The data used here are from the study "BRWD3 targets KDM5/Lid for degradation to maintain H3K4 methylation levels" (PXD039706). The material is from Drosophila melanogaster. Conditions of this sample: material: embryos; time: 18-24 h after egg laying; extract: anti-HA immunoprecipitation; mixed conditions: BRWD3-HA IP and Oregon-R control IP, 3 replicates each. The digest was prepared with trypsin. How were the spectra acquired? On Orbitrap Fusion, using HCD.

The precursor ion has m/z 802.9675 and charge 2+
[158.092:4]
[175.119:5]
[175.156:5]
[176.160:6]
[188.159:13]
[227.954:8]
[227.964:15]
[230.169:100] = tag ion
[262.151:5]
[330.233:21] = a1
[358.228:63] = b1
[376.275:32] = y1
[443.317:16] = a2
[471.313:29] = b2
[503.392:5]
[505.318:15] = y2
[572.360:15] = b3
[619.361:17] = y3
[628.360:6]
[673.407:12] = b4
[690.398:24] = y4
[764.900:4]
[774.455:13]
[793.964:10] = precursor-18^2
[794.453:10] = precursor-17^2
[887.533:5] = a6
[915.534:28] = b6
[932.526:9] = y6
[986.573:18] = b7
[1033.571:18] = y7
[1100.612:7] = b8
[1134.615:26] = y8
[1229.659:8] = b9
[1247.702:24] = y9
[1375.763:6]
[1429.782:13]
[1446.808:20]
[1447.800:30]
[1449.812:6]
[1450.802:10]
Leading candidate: (+229.16)-QLTTELANEK(+229.16)
Posterior probability: 99%
Molecular formula: C64[13C]8H123N15[15N]2O23; Monoisotopic mass: 1603.9187 Da; Explained intensity: 75%; Termini: one end was not made by the enzyme; Residues whose order the peaks leave open: E5-L6